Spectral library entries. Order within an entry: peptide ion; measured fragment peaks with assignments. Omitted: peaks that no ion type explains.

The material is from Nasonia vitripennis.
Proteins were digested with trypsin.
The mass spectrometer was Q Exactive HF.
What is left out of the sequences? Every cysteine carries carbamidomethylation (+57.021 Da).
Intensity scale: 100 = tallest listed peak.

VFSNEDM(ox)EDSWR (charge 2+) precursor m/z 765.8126
peak(120.0808, 80) "imm F"; peak(175.1192, 30) "y1"; peak(202.0817, 15) "internal SN"
peak(219.1488, 100) "a2"; peak(247.1436, 39) "b2"; peak(334.1757, 10) "b3"
peak(361.1999, 8) "y2"; peak(448.2293, 37) "y3"; peak(563.2510, 22) "y4"
peak(692.2952, 21) "b6"; peak(775.3260, 9) "b7-CH4SO"; peak(890.3684, 22) "y7-CH4SO"
peak(954.3609, 42) "y7"; peak(1019.4083, 15) "y8-CH4SO"; peak(1083.3928, 24) "b9"
peak(1133.4482, 12) "y9-CH4SO"; peak(1197.4460, 12) "y9"; peak(1220.4738, 49) "y10-CH4SO"
peak(1267.4458, 6) "y10-NH3"; peak(1284.4808, 70) "y10"
Certainty: 99%

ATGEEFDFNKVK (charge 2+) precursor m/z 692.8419
peak(120.0808, 47) "imm F"; peak(129.1021, 100) "y1-H2O"; peak(130.0861, 40) "y1-NH3"
peak(145.0968, 55) "a2"; peak(147.1125, 68) "y1"; peak(173.0916, 59) "b2"
peak(212.1026, 42) "b3-H2O"; peak(246.1808, 25) "y2"; peak(606.7978, 57) "y10++"
peak(635.3857, 34) "y5"; peak(657.3224, 50) "y11++"; peak(750.4152, 38) "y6"
peak(897.4827, 63) "y7"; peak(1026.5231, 53) "y8"; peak(1212.5790, 68) "y10"
Certainty: 99%